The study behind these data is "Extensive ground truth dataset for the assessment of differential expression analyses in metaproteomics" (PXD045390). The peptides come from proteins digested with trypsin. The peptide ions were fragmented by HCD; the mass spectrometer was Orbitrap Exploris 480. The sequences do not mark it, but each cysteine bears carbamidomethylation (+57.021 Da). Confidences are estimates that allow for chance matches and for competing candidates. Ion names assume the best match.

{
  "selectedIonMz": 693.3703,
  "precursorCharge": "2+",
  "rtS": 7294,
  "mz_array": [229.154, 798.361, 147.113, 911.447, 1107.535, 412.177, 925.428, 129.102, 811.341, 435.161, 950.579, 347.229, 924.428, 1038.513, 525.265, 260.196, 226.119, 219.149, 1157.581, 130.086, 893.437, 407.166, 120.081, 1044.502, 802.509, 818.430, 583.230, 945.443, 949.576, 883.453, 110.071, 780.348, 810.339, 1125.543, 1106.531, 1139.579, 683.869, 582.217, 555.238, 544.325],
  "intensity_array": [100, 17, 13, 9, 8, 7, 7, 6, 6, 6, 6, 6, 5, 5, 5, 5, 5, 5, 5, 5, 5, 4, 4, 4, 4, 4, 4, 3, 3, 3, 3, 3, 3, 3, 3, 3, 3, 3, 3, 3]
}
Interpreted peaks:
y2	229.154
y11	1139.579
b10	1044.502
b11	1157.581
b9-H2O	911.447
a2	219.149
int. PQ	226.119
int. PQGEL	525.265
Imm-F	120.081
Putative peptide: FVPQGELGTDLPL
Estimated probability: 90%
Lower-ranked matches: -
Modified residues: none; Error: +1.6 ppm; Order not fixed by the main ion series: F1-V2, P3-D10, P12-L13